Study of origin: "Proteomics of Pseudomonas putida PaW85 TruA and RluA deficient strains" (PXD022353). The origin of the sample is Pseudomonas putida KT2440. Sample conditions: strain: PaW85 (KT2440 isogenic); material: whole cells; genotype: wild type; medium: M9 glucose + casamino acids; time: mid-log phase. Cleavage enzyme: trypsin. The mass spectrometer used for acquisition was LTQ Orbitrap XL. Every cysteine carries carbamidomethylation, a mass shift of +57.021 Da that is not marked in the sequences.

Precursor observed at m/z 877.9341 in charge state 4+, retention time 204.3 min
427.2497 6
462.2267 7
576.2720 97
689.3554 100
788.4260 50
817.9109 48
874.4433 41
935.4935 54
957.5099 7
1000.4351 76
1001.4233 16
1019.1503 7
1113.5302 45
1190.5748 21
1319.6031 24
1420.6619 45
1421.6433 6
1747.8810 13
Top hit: AIKDIKEQEVYMGEIPLMTEN(-nh3)GTFVINGTER
Confidence in the match: 35%
Explained peaks: 462.2267 is y4; 576.2720 is y5; 689.3554 is y6; 788.4260 is y7; 935.4935 is y8; 1190.5748 is y11; 1319.6031 is y12; 1420.6619 is y13; 817.9109 is b14^2; 1747.8810 is b15; 874.4433 is b15^2